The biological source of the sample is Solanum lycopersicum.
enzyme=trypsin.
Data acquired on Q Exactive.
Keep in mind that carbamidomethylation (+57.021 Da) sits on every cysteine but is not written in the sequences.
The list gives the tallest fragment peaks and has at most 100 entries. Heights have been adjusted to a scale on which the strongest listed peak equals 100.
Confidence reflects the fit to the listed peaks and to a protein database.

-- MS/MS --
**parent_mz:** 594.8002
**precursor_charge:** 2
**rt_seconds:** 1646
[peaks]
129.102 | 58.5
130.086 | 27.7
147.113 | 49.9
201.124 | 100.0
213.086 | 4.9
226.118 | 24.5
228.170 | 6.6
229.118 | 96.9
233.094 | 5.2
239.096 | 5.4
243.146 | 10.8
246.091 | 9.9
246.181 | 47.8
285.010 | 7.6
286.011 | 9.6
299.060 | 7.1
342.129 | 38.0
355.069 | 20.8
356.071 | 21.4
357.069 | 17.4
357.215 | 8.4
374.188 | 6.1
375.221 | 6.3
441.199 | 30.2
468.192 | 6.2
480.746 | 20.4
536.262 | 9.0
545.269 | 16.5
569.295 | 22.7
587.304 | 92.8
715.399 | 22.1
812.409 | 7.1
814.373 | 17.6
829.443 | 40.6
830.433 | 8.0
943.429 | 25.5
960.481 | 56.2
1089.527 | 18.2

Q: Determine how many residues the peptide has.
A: Residue count: 10.

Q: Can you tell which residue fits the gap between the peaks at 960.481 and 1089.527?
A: The spacing of 129.046 matches glutamate (E), whose residue mass is 129.043.

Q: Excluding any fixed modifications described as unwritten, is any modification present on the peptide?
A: Modifications to report: none.

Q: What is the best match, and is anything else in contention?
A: VEMNKPDEVK - 99%

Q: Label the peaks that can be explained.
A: 147.113 = y1, 246.181 = y2, 375.221 = y3, 587.304 = y5, 715.399 = y6, 829.443 = y7, 960.481 = y8, 480.746 = y8++, 1089.527 = y9, 545.269 = y9++, 229.118 = b2, 814.373 = b7, 943.429 = b8, 129.102 = y1-H2O, 130.086 = y1-NH3, 228.170 = y2-H2O, 357.215 = y3-H2O, 569.295 = y5-H2O, 812.409 = y7-NH3, 536.262 = y9-H2O++, 201.124 = a2, 213.086 = int. PD, 243.146 = int. NK, 246.091 = int. MN, 342.129 = int. PDE, 374.188 = int. MNK, 441.199 = int. PDEV

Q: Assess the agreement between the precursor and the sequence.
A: Error +0.2 ppm vs. calculated m/z 594.8001.

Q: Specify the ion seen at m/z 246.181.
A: That's y2 at m/z 246.181, in other words the last 2 residues (VK), charge 1+.

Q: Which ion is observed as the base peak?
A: The peak at m/z 201.124 comes from a2, that is, the first 2 residues (VE), charge 1+, minus CO.

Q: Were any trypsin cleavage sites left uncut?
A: Missed sites: 0.